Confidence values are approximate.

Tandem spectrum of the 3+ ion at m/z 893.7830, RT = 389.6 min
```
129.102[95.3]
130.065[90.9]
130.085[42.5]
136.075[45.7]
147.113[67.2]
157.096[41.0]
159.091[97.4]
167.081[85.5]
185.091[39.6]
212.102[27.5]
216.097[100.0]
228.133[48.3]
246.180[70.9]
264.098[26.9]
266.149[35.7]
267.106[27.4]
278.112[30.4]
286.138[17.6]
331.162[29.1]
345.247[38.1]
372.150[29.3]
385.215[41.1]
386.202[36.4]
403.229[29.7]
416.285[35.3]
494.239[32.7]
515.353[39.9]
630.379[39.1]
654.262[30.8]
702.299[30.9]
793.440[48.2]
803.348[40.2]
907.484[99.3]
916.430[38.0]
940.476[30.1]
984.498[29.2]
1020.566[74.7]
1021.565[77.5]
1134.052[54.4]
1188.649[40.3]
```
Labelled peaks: {"147.11": "y_1", "403.23": "y_3", "216.10": "b_2", "702.30": "b_6", "129.10": "y_1-H2O", "130.09": "y_1-NH3", "386.20": "y_3-NH3"}
Candidate: SQLDEEVQMFTSSVNQLQLVQQK
Confidence: 60%
Observed mass: 2678.327 Da

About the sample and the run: Organism(s): Trichoplax sp. H2. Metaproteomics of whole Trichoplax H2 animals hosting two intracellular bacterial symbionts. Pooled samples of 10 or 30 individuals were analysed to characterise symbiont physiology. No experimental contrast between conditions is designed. Experimental condition: material: whole animals. Digestion was done with trypsin. Acquisition: HCD on Q Exactive.